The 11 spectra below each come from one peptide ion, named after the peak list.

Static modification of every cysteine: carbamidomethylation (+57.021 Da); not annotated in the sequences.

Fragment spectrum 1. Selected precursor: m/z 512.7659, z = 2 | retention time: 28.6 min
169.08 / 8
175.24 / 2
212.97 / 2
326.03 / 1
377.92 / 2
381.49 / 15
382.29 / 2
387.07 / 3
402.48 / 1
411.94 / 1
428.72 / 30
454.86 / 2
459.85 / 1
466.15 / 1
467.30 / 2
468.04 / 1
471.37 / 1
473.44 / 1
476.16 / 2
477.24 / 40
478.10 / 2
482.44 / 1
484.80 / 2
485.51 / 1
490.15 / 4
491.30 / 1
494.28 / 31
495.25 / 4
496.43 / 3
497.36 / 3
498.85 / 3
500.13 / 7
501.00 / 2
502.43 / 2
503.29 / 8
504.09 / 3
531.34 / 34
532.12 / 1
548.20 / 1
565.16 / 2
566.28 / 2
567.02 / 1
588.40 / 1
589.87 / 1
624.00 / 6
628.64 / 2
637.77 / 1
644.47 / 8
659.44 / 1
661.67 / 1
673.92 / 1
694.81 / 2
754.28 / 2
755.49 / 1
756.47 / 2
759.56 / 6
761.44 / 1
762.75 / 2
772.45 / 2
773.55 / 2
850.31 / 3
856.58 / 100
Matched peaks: 169.08: b2, 381.49: b4, 382.29: b4 isotope, 428.72: y7²⁺, 477.24: y8²⁺, 494.28: b5, 495.25: b5 isotope, 531.34: y4, 644.47: y5, 759.56: y6, 850.31: b8, 856.58: y7
Interpretation: APPDIPCVR
ID confidence: 0.99

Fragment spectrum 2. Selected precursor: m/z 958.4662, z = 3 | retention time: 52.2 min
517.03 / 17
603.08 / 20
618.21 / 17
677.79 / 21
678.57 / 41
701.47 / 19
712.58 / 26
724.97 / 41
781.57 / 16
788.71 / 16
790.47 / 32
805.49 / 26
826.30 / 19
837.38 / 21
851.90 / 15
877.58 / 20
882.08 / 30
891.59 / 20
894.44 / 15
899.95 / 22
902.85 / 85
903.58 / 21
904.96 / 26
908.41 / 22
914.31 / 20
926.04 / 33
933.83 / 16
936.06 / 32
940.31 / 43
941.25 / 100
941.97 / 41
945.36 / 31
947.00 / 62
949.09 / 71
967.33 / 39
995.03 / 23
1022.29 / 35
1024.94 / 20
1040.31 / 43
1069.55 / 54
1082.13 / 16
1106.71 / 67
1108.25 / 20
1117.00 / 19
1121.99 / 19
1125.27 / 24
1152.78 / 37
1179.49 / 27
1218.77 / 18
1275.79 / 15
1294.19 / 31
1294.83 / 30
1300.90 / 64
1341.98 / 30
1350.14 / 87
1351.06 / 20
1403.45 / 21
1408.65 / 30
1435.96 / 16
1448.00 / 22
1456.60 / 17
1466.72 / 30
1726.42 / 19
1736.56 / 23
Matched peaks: 603.08: b13-H2O²⁺, 790.47: y13²⁺, 826.30: y6 or b9, 851.90: b18-H2O²⁺, 902.85: y16²⁺, 908.41: b19-H2O²⁺, 941.25: y7, 967.33: b20²⁺, 1024.94: y18²⁺ or b21²⁺, 1040.31: y8, 1069.55: b11, 1117.00: y20²⁺, 1152.78: y21²⁺, 1179.49: b23²⁺, 1300.90: b25²⁺, 1350.14: b26²⁺, 1408.65: b15
Interpretation: NSPTGIAANENPGANPNTLVDYFNQVR
ID confidence: 0.90

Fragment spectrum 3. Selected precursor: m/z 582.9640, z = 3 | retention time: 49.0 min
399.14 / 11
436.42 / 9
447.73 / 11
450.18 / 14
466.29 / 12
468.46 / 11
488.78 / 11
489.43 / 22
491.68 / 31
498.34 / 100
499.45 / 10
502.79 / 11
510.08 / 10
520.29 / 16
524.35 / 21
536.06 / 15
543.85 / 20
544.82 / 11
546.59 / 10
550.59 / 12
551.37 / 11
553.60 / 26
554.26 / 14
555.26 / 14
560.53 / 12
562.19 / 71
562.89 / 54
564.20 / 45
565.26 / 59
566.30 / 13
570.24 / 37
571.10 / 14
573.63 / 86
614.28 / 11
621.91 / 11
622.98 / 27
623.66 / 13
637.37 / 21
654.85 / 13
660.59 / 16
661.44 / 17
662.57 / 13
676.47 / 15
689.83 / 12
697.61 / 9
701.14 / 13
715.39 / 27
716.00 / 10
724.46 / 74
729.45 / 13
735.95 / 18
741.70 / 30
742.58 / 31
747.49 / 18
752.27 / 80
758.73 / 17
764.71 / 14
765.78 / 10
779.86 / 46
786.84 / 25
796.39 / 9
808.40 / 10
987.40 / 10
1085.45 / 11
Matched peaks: 447.73: y7²⁺, 491.68: b9-H2O²⁺, 498.34: y8²⁺, 510.08: b5, 562.89: y9²⁺, 637.37: b12²⁺, 724.46: y12²⁺, 752.27: b7, 786.84: b14²⁺
Interpretation: VAEPILETM(+15.99)ADSWIR
ID confidence: 0.99

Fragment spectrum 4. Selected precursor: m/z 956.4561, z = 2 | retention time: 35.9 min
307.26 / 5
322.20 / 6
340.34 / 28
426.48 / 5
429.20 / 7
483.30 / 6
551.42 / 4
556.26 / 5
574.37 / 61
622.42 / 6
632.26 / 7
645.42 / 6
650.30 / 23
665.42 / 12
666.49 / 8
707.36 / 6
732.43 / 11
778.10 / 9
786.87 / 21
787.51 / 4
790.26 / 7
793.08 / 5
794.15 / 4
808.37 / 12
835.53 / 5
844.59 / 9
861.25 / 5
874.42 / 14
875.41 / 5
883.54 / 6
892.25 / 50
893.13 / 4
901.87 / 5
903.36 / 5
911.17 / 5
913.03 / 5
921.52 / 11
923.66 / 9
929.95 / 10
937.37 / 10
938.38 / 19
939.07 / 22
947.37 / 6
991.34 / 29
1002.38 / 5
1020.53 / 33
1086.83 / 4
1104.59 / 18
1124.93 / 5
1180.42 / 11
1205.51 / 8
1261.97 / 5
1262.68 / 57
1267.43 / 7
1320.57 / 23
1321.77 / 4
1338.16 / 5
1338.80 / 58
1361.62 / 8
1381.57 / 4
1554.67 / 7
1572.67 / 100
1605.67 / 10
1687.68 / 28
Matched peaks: 307.26: y2, 322.20: b3-H2O, 340.34: b3, 551.42: b5, 556.26: y5-H2O, 574.37: y5, 622.42: a6, 632.26: b6-H2O, 645.42: y6, 650.30: b6, 707.36: b7, 732.43: y7, 778.10: y15-H2O²⁺, 786.87: y15²⁺, 790.26: b8-H2O, 808.37: b8, 835.53: y16-H2O²⁺, 844.59: y16²⁺, 874.42: y8-H2O, 892.25: y8, 893.13: y8 isotope, 903.36: b9-H2O, 913.03: y17²⁺, 921.52: b9, 991.34: y9, 1002.38: b10-H2O, 1020.53: b10, 1104.59: y10, 1180.42: b11, 1205.51: y11, 1262.68: y12, 1267.43: b12, 1320.57: b13-H2O, 1338.80: b13, 1361.62: y13, 1554.67: y15-H2O, 1572.67: y15, 1605.67: b16, 1687.68: y16
Interpretation: SHDPNVGTLVCSAPGLCK
ID confidence: 0.99

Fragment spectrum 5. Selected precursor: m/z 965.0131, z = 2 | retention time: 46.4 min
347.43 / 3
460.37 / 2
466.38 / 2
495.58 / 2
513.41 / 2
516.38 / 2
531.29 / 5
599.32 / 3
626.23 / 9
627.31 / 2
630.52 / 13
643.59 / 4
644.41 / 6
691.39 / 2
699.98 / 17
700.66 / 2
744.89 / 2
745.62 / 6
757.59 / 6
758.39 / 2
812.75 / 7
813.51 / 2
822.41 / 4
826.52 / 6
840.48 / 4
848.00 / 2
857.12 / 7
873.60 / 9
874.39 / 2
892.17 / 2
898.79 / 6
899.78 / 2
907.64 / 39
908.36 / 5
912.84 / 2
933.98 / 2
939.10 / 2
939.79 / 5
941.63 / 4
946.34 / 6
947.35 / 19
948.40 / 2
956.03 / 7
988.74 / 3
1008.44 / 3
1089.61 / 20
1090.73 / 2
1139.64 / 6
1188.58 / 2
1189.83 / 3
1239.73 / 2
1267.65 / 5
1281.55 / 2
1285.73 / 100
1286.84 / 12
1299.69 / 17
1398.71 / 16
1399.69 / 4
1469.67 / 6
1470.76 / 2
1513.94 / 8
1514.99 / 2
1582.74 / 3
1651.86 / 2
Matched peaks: 347.43: y3, 460.37: y4, 531.29: b5, 626.23: b6-H2O, 630.52: y6, 643.59: y12²⁺, 644.41: b6, 699.98: y13²⁺, 745.62: y7, 757.59: y14²⁺, 822.41: b8-H2O, 840.48: b8, 857.12: y16²⁺, 873.60: y8, 907.64: y17²⁺, 941.63: b9, 956.03: precursor-H2O²⁺, 988.74: y9, 1089.61: y10, 1090.73: y10 isotope, 1267.65: y12-H2O, 1285.73: y12, 1286.84: y12 isotope, 1299.69: b12, 1398.71: y13, 1399.69: y13 isotope, 1469.67: b14, 1470.76: b14 isotope, 1513.94: y14, 1514.99: y14 isotope, 1582.74: b15, 1651.86: b16-H2O
Interpretation: DTAQDLPVTDKDGILSLK
ID confidence: 0.99

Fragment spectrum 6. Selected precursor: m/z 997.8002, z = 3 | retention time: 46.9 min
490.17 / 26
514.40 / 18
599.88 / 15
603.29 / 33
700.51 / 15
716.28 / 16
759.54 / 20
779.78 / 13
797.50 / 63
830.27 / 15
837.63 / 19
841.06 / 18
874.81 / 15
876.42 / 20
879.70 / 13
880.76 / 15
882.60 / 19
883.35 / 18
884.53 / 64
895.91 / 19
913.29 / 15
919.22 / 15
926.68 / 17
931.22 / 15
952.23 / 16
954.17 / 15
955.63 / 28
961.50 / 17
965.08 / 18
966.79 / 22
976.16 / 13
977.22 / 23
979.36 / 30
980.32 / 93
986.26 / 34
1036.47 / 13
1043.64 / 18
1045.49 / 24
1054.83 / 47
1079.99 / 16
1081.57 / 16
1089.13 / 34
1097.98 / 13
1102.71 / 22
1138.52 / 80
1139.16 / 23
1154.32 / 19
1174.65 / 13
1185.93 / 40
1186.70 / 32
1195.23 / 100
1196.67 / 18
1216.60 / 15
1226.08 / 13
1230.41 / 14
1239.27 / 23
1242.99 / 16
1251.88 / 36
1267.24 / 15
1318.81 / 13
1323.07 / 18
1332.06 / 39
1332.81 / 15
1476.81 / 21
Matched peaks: 490.17: b5, 514.40: y5, 603.29: b6, 700.51: y7, 797.50: y8, 837.63: y17²⁺, 879.70: b18-H2O²⁺, 884.53: y9, 955.63: y10, 1054.83: b21²⁺, 1081.57: y22²⁺, 1089.13: b22-H2O²⁺, 1097.98: b22²⁺, 1102.71: y11, 1138.52: y23²⁺, 1174.65: b11, 1195.23: y24²⁺, 1216.60: y12, 1251.88: y25²⁺, 1318.81: b13, 1332.06: b27²⁺, 1476.81: b15
Interpretation: GADFVILNTQDGSGTNNANFASPADGQPGR
ID confidence: 0.99

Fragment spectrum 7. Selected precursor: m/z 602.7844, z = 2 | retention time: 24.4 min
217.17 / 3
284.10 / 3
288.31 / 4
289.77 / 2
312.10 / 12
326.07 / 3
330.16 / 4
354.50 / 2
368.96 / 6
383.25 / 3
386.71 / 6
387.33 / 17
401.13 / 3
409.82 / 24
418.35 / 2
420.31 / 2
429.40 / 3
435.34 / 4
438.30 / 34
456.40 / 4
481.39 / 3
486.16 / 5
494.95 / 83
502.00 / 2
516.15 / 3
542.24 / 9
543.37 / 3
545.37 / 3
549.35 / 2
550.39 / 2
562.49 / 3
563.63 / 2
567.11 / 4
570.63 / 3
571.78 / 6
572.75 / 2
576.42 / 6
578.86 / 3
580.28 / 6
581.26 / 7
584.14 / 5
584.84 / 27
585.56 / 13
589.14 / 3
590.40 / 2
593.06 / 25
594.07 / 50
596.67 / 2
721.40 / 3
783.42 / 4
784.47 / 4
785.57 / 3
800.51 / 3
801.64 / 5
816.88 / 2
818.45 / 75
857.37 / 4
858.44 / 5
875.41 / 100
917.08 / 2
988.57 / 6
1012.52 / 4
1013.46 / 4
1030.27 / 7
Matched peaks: 217.17: b2, 288.31: y2, 312.10: b3-H2O, 330.16: b3, 387.33: b4, 409.82: y7²⁺, 418.35: y3-NH3, 435.34: y3, 438.30: y8²⁺, 494.95: y9²⁺, 580.28: b6-H2O, 581.26: b6-NH3, 594.07: precursor-H2O²⁺, 721.40: y6, 818.45: y7, 857.37: y8-H2O, 858.44: y8-NH3, 875.41: y8, 988.57: y9, 1012.52: b10-H2O, 1013.46: b10-NH3
Interpretation: DTLGPNGDM(+15.99)IR
ID confidence: 0.99

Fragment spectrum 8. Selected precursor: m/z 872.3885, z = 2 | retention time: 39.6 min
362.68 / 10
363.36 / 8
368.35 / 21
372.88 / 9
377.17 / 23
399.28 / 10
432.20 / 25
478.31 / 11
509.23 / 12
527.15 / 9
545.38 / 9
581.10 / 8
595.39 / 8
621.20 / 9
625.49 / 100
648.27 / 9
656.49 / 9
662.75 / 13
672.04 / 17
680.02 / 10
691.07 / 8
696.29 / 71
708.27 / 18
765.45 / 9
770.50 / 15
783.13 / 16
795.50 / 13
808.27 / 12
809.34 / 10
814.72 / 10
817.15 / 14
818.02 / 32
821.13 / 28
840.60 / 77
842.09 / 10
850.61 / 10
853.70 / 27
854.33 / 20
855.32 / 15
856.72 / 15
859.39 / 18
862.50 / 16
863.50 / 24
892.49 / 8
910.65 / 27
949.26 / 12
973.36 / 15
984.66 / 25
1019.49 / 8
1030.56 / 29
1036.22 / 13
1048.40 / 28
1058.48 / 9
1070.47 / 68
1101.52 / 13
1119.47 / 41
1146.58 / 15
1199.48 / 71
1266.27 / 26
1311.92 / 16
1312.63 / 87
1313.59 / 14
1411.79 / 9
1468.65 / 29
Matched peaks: 377.17: y3, 432.20: b5, 478.31: y4, 545.38: b6, 696.29: y6, 770.50: y14²⁺, 795.50: y7, 863.50: precursor-H2O²⁺, 949.26: b9, 1048.40: b10, 1070.47: y9, 1101.52: b11-H2O, 1119.47: b11, 1199.48: y10, 1312.63: y11, 1313.59: y11 isotope, 1411.79: y12, 1468.65: y13
Interpretation: M(+15.99)GAGVLECDVAFTSDR
ID confidence: 0.99

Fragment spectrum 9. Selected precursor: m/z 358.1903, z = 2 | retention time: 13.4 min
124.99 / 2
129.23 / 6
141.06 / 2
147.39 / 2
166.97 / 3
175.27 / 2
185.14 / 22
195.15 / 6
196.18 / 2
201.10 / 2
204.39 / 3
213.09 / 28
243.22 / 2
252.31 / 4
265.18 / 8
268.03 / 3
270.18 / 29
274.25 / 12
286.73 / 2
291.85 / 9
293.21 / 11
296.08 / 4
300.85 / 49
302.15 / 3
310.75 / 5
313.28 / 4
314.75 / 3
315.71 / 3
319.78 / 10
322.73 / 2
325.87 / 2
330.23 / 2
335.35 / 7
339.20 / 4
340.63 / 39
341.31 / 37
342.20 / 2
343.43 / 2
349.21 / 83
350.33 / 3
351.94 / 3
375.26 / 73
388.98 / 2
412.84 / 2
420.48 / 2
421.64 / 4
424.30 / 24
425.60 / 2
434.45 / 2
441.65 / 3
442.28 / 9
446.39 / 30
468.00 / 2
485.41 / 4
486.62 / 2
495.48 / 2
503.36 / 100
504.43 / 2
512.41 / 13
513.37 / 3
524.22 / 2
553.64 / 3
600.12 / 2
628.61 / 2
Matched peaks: 175.27: y1, 185.14: a2, 195.15: b2-H2O, 213.09: b2, 270.18: b3, 274.25: y2, 291.85: y6-H2O²⁺, 300.85: y6²⁺, 341.31: b4, 349.21: precursor-H2O²⁺, 375.26: y3, 424.30: b5-H2O, 442.28: b5, 446.39: y4, 485.41: y5-H2O, 503.36: y5, 504.43: y5 isotope
Interpretation: DPGATVR
ID confidence: 0.99

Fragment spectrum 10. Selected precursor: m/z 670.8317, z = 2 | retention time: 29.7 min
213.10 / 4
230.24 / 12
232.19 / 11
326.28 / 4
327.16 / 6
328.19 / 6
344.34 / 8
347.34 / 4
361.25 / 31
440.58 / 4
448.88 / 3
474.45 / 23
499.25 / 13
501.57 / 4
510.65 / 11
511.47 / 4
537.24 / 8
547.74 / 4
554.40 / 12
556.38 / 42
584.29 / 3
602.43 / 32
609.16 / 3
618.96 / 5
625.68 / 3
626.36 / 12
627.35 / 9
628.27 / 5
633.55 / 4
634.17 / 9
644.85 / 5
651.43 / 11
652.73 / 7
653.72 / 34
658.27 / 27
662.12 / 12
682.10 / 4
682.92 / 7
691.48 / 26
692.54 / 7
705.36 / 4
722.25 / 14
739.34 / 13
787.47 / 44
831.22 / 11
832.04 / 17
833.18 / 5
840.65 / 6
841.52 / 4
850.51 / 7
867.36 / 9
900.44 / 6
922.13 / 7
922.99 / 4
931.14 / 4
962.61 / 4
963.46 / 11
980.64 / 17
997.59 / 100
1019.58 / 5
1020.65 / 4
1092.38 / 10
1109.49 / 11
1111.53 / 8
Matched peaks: 213.10: b2-NH3, 230.24: b2, 232.19: y2, 326.28: b3-H2O, 327.16: b3-NH3, 361.25: y3, 474.45: y4, 499.25: y9²⁺, 537.24: b5-NH3, 554.40: b5, 556.38: y10²⁺, 584.29: y5-H2O, 602.43: y5, 651.43: b6-NH3, 662.12: precursor-H2O²⁺, 722.25: b7-NH3, 739.34: b7, 787.47: y7, 850.51: b8-NH3, 867.36: b8, 900.44: y8, 962.61: b9-H2O, 963.46: b9-NH3, 980.64: b9, 997.59: y9, 1109.49: b10, 1111.53: y10
Interpretation: DNNPINAQIEGR
ID confidence: 0.99

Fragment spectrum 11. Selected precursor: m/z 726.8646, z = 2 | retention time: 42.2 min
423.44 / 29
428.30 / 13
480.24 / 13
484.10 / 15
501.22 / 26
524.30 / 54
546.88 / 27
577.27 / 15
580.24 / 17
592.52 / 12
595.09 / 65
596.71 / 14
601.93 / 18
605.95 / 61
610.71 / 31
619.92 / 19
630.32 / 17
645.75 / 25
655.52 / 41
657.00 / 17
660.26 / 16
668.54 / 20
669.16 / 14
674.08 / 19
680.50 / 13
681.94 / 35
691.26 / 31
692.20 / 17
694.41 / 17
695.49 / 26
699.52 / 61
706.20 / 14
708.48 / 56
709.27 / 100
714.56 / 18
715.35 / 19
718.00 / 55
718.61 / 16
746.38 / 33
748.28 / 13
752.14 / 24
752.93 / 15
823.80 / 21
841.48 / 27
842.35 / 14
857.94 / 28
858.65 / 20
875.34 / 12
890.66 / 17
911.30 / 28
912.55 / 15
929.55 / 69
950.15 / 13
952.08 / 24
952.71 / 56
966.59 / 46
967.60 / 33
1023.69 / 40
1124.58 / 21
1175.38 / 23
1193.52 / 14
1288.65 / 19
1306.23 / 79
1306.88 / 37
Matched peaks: 423.44: y3, 501.22: b5, 524.30: y4, 619.92: y11²⁺, 630.32: b6, 694.41: y6, 718.00: precursor-H2O²⁺, 823.80: y7, 841.48: b8-NH3, 842.35: b8-NH3 isotope, 858.65: b8, 912.55: b9-NH3, 929.55: b9, 952.71: y8, 1023.69: y9, 1124.58: y10, 1193.52: b11, 1288.65: b12-H2O, 1306.88: b12
Interpretation: DVNTAEEVATYIK
ID confidence: 0.99

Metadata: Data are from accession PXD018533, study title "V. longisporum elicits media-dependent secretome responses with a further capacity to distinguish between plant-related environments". Organism: Verticillium longisporum. The study compares the secreted proteins (exoproteome) of the vascular plant pathogen Verticillium longisporum grown in different media, including non-plant media, pectin-rich simulated xylem medium and xylem sap extracted from Brassica napus. Pre-grown mycelium was shifted into each medium for four days, and supernatant proteins were analysed by gel-based label-free LC-MS/MS. Conditions of this sample: strain: Vl43; material: culture supernatant (exoproteome); medium: simulated xylem medium; time: 4 days in test medium after 4 days pre-culture. Digested with trypsin. Acquired on LTQ Orbitrap Velos with CID. The fragment scans are low resolution (about ±0.5 m/z).